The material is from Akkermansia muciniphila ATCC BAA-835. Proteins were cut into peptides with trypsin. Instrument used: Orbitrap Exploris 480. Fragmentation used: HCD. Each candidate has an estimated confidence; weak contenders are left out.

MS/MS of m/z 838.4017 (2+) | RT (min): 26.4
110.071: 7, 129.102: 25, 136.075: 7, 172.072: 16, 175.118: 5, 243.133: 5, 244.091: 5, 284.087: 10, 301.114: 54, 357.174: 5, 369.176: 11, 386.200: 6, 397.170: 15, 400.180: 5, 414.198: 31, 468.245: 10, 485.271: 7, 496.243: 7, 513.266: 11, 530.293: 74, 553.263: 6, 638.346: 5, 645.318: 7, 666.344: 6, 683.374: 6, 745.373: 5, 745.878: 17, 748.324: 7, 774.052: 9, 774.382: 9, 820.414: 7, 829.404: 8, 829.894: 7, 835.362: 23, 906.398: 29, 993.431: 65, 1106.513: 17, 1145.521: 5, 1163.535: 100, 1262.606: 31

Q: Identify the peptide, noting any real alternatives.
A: GNELVGLSASCDPSAQK (confidence 98%)

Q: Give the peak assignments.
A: {"y(1)-H2O": 129.102, "b(2)": 172.072, "internal-EL": 243.133, "internal-NE": 244.091, "b(3)-NH3": 284.087, "b(3)": 301.114, "internal-NEL": 357.174, "b(4)-NH3": 397.170, "b(4)": 414.198, "a(5)": 485.271, "b(5)-NH3": 496.243, "b(5)": 513.266, "y(5)": 530.293, "b(6)-NH3": 553.263, "y(6)": 645.318, "b(7)-NH3": 666.344, "b(7)": 683.374, "y(7)": 748.324, "precursor-H2O²⁺": 829.404, "precursor-NH3²⁺": 829.894, "y(8)": 835.362, "y(9)": 906.398, "y(10)": 993.431, "y(11)": 1106.513, "y(12)-H2O": 1145.521, "y(12)": 1163.535, "y(13)": 1262.606}

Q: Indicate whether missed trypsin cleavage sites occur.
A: No.

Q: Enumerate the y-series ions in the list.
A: y5, y6, y7, y8, y9, y10, y11, y12 and y13.

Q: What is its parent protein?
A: Trypsin-like protein serine protease typically periplasmic contain C-terminal PDZ domain-like protein (Amuc_0670, B2UPX2), residues 220 to 236.